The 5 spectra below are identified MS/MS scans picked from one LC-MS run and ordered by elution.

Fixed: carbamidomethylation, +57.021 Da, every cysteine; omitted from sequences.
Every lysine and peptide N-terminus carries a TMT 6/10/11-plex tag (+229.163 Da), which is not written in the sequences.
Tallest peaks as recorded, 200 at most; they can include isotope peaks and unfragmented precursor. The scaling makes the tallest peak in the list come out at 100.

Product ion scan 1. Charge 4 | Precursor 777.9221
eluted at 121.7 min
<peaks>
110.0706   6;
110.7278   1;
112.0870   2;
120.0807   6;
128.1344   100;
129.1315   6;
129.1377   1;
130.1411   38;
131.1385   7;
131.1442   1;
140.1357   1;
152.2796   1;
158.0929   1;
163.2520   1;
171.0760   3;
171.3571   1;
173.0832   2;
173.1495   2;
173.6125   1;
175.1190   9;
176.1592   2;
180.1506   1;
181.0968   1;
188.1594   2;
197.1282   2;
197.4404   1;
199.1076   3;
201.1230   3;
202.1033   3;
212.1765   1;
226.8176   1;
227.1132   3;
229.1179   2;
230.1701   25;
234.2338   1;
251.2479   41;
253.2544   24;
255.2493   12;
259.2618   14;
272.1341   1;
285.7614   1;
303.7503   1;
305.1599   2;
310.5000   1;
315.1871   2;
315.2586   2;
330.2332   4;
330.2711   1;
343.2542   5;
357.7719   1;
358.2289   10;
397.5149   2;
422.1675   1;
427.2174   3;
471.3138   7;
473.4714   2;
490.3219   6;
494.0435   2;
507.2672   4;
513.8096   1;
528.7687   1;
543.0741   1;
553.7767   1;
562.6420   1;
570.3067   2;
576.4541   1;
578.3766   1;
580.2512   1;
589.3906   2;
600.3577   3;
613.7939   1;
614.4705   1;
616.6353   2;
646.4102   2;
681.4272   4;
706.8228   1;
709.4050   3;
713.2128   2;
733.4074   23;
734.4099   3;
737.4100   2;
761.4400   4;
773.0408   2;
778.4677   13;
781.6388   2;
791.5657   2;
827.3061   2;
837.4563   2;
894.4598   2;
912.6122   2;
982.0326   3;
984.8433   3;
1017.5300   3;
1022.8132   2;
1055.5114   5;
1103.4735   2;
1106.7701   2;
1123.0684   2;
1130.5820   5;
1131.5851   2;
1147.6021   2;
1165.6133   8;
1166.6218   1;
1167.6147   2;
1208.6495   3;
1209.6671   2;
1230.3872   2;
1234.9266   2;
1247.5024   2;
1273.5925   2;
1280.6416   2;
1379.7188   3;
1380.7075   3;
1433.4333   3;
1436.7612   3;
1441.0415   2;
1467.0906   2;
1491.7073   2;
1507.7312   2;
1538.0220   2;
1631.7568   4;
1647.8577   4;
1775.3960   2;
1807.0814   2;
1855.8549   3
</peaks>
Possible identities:
1. QIFDSRGNPTVEVDLNTEKGQFR - 90%
Modified residues: only the fixed ones; Precursor mass error: +6.0 ppm; Protein match: Enolase (MGAL_10B060766, A0A8B6C2P9); Location: 10-32
Marked peaks: 175.1190: y1 | 507.2672: y4 | 1208.6495: y8 | 1436.7612: y10 | 358.2289: b1 | 471.3138: b2 | 733.4074: b4 | 1147.6021: b8 | 894.4598: b14²⁺ | 1123.0684: b18²⁺ | 158.0929: y1-NH3 | 305.1599: y2-NH3 | 1647.8577: y12-NH3 | 1130.5820: b8-NH3 | 330.2332: a1 | 427.2174: internal PTVE | 112.0870: immonium R-NH3 | 120.0807: immonium F | 230.1701: cleaved tag | 128.1344: reporter | 129.1315: reporter | 129.1377: reporter | 130.1411: reporter | 131.1385: reporter | 131.1442: reporter | 734.4099: b4 iso1 | 1131.5851: b8-NH3 iso1

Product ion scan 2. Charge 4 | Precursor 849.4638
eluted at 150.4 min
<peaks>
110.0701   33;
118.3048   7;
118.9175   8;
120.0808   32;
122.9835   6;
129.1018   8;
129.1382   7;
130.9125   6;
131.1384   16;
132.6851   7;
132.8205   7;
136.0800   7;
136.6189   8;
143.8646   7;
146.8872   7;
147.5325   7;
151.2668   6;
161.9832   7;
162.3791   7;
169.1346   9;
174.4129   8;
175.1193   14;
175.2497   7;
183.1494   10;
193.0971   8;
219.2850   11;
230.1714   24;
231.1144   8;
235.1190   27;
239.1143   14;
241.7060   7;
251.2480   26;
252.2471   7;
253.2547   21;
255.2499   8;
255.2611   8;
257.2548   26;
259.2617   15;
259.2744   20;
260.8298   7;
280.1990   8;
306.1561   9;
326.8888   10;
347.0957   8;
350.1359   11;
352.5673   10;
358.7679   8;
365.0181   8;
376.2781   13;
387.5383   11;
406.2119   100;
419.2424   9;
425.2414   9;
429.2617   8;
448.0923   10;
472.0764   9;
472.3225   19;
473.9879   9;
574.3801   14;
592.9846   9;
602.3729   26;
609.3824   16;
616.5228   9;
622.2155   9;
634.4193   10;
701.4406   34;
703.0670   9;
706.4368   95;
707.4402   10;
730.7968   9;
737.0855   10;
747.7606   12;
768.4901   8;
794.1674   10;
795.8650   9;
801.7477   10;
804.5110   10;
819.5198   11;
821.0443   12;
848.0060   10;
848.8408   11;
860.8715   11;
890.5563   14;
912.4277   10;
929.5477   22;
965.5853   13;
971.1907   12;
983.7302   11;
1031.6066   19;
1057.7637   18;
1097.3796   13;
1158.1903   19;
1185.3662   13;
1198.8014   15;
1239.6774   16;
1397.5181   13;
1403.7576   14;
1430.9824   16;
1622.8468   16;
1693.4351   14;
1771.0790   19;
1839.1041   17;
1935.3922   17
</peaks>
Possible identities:
1. TTGIVLDSGDGVTHTVPIYEGYALPHAILR - 90%
Modified residues: only the fixed ones; Precursor mass error: +3.7 ppm; Protein match: Actin beta/gamma 1 (MGAL_10B003772, A0A8B6EY33); Location: 149-178
Marked peaks: 175.1193: y1 | 472.3225: y4 | 609.3824: y5 | 706.4368: y6 | 819.5198: y7 | 890.5563: y8 | 1239.6774: y11 | 602.3729: b4 | 701.4406: b5 | 929.5477: b7 | 574.3801: a4 | 306.1561: internal PHA | 350.1359: internal YEG | 419.2424: internal ALPH | 110.0701: immonium H | 230.1714: cleaved tag | 129.1382: reporter | 131.1384: reporter | 707.4402: y6 iso1

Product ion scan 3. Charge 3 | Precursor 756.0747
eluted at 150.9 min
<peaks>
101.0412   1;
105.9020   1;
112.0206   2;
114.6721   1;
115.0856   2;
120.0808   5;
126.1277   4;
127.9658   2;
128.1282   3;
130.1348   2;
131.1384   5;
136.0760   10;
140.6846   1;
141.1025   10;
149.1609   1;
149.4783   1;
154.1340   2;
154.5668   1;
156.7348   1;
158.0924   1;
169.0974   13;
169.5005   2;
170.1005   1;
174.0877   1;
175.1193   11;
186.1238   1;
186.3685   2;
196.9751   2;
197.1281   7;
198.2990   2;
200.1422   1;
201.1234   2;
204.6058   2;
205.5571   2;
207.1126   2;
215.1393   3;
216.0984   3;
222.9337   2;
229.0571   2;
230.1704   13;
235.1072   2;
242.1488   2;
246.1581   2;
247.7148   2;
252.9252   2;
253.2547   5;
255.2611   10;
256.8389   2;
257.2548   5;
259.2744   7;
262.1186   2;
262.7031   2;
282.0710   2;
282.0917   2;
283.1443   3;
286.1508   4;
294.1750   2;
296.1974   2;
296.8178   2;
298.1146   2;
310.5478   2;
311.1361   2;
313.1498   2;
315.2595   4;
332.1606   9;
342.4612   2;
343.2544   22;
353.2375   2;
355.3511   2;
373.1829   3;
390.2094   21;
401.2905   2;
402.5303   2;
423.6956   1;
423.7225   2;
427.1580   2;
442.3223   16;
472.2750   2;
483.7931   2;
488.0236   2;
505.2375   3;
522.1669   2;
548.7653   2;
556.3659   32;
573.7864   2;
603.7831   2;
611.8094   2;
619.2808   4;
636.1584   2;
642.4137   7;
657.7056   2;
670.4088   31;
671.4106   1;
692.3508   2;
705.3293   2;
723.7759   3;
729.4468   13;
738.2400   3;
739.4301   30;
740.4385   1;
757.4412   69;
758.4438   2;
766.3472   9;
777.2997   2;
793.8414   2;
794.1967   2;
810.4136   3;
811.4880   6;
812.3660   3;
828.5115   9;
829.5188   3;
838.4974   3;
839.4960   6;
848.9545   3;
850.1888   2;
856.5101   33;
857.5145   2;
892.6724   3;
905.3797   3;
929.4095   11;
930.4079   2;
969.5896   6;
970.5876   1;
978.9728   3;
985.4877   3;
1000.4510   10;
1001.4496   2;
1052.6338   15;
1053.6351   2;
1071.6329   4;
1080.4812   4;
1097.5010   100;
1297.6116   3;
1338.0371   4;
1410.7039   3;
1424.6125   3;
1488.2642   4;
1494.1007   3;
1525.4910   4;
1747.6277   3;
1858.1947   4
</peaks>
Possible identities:
1. LVNNSVITVPAYFNDSQR - 99%
Modified residues: only the fixed ones; Precursor mass error: +2.9 ppm
Marked peaks: 175.1193: y1 | 390.2094: y3 | 505.2375: y4 | 619.2808: y5 | 766.3472: y6 | 929.4095: y7 | 1000.4510: y8 | 1097.5010: y9 | 1297.6116: y11 | 1410.7039: y12 | 343.2544: b1 | 442.3223: b2 | 556.3659: b3 | 670.4088: b4 | 856.5101: b6 | 969.5896: b7 | 158.0924: y1-NH3 | 286.1508: y2-NH3 | 373.1829: y3-NH3 | 1080.4812: y9-NH3 | 739.4301: b5-H2O | 838.4974: b6-H2O | 1052.6338: b8-H2O | 315.2595: a1 | 642.4137: a4 | 828.5115: a6 | 141.1025: internal PA-CO | 169.0974: internal PA | 197.1281: internal VP | 201.1234: internal TV | 207.1126: internal AY-CO | 215.1393: internal IT | 216.0984: internal SQ | 235.1072: internal AY | 262.1186: internal FN | 332.1606: internal PAY | 120.0808: immonium F | 136.0760: immonium Y | 230.1704: cleaved tag | 126.1277: reporter | 128.1282: reporter | 130.1348: reporter | 131.1384: reporter | 170.1005: internal PA iso1 | 671.4106: b4 iso1 | 740.4385: b5-H2O iso1 | 829.5188: a6 iso1 | 857.5145: b6 iso1 | 930.4079: y7 iso1 | 970.5876: b7 iso1 | 1001.4496: y8 iso1 | 1053.6351: b8-H2O iso1

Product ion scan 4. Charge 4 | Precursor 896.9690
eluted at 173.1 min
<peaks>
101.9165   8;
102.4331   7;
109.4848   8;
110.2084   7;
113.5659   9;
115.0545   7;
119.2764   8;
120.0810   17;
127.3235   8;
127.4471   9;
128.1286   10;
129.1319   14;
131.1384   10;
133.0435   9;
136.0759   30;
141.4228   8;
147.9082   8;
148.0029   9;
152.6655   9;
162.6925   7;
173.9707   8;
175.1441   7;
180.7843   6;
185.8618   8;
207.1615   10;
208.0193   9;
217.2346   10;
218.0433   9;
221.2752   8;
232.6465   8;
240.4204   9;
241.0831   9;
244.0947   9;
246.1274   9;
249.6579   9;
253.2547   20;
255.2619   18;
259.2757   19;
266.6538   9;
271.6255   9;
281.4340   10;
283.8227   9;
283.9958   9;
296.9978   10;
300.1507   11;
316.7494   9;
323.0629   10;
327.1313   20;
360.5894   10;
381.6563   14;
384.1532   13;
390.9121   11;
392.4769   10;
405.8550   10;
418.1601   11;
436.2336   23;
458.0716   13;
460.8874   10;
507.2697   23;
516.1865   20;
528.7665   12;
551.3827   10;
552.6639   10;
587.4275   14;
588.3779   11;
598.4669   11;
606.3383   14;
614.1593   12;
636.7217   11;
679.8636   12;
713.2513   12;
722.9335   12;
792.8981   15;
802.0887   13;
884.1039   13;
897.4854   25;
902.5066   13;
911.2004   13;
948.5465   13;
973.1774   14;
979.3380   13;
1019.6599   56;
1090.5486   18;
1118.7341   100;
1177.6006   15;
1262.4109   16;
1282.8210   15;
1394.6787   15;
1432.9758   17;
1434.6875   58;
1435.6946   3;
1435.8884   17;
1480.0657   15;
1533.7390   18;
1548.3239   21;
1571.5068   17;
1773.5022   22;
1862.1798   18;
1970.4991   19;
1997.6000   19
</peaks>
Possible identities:
1. KITAFVPNDGCLNYVEENDEVLVAGFGR - 90%
Modified residues: only the fixed ones; Precursor mass error: +2.3 ppm; Protein match: Small ribosomal subunit protein uS12 (MGAL_10B005683, A0A8B6DVT2); Location: 79-106
Marked peaks: 436.2336: y4 | 507.2697: y5 | 606.3383: y6 | 1434.6875: y13 | 1533.7390: y14 | 587.4275: b1 | 1019.6599: b5 | 1118.7341: b6 | 722.9335: b9²⁺ | 327.1313: internal PND | 384.1532: internal PNDG | 120.0810: immonium F | 133.0435: immonium C(cam) | 136.0759: immonium Y | 128.1286: reporter | 129.1319: reporter | 131.1384: reporter | 1435.6946: y13 iso1

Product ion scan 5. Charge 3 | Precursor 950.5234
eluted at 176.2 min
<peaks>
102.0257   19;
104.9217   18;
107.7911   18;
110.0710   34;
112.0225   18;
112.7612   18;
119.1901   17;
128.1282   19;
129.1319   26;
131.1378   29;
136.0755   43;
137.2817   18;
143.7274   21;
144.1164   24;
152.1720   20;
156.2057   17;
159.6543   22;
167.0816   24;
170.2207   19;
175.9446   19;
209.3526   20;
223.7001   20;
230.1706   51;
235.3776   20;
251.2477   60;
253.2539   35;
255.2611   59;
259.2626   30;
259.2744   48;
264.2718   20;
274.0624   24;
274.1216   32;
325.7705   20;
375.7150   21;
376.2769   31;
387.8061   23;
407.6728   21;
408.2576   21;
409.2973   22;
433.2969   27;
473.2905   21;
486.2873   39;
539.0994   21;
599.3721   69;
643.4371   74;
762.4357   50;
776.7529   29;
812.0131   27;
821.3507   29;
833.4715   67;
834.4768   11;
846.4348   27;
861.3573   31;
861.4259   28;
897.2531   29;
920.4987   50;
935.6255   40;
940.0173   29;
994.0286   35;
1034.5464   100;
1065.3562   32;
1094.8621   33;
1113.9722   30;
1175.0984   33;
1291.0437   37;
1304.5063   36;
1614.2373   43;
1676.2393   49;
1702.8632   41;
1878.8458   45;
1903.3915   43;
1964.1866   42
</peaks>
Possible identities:
1. AANLYASNPSAELLDYVNAPIGK - 90%
Modified residues: only the fixed ones; Precursor mass error: +3.8 ppm; Protein match: Hydroxyacid-oxoacid transhydrogenase (MGAL_10B011767, A0A8B6DRB8); Location: 149-171
Marked peaks: 376.2769: y1 | 433.2969: y2 | 643.4371: y4 | 486.2873: b3 | 599.3721: b4 | 762.4357: b5 | 833.4715: b6 | 920.4987: b7 | 1034.5464: b8 | 136.0755: immonium Y | 230.1706: cleaved tag | 128.1282: reporter | 129.1319: reporter | 131.1378: reporter | 834.4768: b6 iso1

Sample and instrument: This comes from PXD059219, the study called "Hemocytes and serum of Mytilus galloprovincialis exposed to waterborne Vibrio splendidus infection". The analysed material came from Mytilus galloprovincialis. Experimental condition: run type: fraction series; material: hemocytes; tmt mix: 5 control and 5 Vibrio splendidus infected pools; fraction: high pH fraction 6. Proteolysis: trypsin. The data come from LTQ Orbitrap Elite.